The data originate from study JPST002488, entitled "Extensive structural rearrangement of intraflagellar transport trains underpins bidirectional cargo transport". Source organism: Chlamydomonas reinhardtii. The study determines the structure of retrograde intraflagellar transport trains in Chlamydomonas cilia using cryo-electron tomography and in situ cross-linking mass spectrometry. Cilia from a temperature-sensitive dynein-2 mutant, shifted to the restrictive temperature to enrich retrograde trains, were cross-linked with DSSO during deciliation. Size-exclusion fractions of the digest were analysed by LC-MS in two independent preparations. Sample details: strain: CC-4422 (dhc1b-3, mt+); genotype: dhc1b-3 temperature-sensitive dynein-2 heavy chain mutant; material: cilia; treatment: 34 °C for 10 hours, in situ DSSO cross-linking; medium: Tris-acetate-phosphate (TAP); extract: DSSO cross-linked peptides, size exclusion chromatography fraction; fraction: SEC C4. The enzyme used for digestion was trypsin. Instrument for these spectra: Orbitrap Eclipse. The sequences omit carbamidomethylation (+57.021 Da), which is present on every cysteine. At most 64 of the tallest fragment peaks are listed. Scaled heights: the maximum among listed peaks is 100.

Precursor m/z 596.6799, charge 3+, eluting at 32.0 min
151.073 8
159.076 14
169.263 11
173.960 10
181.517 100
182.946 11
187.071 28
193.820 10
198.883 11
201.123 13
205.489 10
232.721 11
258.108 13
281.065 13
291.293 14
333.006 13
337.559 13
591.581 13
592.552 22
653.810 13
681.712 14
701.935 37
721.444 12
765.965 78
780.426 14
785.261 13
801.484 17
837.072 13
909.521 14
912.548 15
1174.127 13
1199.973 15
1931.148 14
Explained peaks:
m/z 701.935: y14²⁺
m/z 765.965: y16²⁺
m/z 801.484: y17²⁺
m/z 187.071: b2
m/z 258.108: b3
m/z 159.076: a2
Proposed sequence: DAAGAGGGRPPVLRVPLGK
Match confidence: 60%
Also possible: n/a
Measured neutral mass: 1787.018 Da